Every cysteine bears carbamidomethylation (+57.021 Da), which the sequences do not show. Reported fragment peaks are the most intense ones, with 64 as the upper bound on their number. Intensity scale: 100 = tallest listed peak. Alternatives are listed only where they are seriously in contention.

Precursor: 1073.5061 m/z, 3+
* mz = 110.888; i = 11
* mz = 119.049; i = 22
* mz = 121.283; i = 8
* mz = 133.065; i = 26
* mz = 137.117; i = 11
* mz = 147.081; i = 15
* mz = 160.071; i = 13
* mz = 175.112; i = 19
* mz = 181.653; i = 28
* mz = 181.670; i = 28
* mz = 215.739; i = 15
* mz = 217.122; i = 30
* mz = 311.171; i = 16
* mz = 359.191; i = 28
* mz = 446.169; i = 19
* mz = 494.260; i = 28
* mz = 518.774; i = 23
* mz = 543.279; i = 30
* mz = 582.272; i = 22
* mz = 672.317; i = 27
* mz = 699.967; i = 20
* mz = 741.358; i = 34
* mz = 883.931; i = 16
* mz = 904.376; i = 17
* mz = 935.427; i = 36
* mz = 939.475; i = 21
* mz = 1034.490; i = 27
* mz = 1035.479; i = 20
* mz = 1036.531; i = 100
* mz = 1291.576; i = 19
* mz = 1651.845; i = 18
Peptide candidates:
1. NPVNYFAEVEQLAFDPSNM[Oxidation]PPGIEPSPDK (prob. 90%)
Elemental formula: C144H212N34O48S; Cleavages seen: 10 of 28; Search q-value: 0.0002; Organism: Bos taurus; Observed mass: 3217.496 Da; Order taken from the database: N1-V3, N4-E8, E10-Q11, L12-D15, P16-M19, P21-I23, P25-S26, P27-K29
Peak identities: 311.171 b3, 359.191 y3, 446.169 internal PSNM[Oxidation], 494.260 internal PPGIE, 518.774 y10++, 543.279 y5, 672.317 y6, 741.358 y14++, 935.427 b8, 939.475 y9, 1034.490 b9, 1036.531 y10, 1291.576 b11

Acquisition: The sample under study is from Mycobacterium tuberculosis H37Rv. The digesting enzyme was trypsin. Measurements were performed with Orbitrap Eclipse as the instrument.